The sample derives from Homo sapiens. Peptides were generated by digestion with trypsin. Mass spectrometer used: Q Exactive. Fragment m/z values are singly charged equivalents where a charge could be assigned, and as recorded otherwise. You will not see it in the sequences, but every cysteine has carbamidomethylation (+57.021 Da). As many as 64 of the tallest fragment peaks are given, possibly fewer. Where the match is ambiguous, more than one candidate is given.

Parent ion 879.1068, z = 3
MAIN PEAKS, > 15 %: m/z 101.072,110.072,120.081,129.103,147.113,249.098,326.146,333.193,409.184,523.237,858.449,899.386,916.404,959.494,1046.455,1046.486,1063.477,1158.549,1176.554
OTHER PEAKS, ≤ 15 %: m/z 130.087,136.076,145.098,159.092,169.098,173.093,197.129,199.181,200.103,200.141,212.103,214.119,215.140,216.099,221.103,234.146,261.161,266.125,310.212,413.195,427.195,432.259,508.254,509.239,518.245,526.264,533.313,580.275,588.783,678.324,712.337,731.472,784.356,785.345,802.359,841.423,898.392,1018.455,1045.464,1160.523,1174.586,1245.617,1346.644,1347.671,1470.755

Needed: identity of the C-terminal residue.
K, that is, lysine.

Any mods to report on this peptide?
No reportable modification.

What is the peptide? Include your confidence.
QHFFNQNFLLTAQSTPNNTVWK [very high, 99%]

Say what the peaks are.
mz,ion
147.11,y1
333.19,y2
432.26,y3
533.31,y4
858.45,y7
959.49,y8
1174.59,y10
1245.62,y11
266.13,b2
413.20,b3
802.36,b6
916.40,b7
1063.48,b8
1176.55,b9
588.78,b9++
129.10,y1-H2O
130.09,y1-NH3
841.42,y7-NH3
249.10,b2-NH3
784.36,b6-H2O
785.35,b6-NH3
898.39,b7-H2O
899.39,b7-NH3
1045.46,b8-H2O
1046.46,b8-NH3
523.24,b8-H2O++
1158.55,b9-H2O
580.28,b9-NH3++
101.07,a1
145.10,int. TA-CO
173.09,int. TA
197.13,int. LT-H2O
200.10,int. AQ
212.10,int. PN
215.14,int. LT
216.10,int. QS
261.16,int. FL
326.15,int. PNN
409.18,int. FFN
427.20,int. TPNN
526.26,int. PNNTV
712.34,int. PNNTVW
110.07,immonium H
120.08,immonium F
159.09,immonium W

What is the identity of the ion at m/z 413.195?
The ion b3 gives the peak at m/z 413.195; it corresponds to the first 3 residues (QHF), charge 1+.

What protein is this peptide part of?
NTF2-related export protein 2 (NXT2, Q9NPJ8), residues 107 to 128.

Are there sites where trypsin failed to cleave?
No.

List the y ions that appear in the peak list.
y1, y2, y3, y4, y7, y8, y10 and y11.